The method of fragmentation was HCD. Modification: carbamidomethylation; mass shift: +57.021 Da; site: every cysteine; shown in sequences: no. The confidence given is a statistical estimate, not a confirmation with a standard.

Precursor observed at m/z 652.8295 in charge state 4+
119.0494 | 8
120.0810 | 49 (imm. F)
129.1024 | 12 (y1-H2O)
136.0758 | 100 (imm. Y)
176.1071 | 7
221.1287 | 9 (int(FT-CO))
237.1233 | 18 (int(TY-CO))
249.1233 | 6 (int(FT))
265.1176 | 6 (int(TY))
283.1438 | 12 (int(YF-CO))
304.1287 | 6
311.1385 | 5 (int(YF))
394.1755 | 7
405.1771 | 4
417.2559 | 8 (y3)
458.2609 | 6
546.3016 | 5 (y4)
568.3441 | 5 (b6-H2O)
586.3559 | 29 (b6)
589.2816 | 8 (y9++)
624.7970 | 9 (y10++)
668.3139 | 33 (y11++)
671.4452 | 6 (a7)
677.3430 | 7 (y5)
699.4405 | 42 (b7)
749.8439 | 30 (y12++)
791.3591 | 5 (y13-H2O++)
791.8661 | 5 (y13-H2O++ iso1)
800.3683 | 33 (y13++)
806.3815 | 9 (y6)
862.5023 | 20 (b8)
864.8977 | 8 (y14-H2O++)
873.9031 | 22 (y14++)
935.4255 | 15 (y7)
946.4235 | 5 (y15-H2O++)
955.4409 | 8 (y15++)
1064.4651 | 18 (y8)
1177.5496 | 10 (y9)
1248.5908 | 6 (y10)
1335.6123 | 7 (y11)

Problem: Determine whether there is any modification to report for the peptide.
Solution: Nope.

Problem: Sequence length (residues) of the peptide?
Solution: Number of residues: 22.

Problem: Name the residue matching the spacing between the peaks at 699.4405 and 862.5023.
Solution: Here the gap is 163.0618, a match for tyrosine (Y) with its residue mass of 163.0633.

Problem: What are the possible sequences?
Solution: KLATTALYFTYSALEEEMERNK
Confidence: 0.99
Other candidates: none

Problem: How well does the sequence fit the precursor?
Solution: Compared with the calculated m/z (652.8295), the error amounts to -0.1 ppm.

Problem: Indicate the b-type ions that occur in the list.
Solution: b6, b7 and b8.

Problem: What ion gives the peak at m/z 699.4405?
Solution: You are looking at b7 at m/z 699.4405, which corresponds to the first 7 residues (KLATTAL), charge 1+.

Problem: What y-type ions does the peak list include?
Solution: y3, y4, y5, y6, y7, y8, y9, y10, y11, y12, y13, y14 and y15.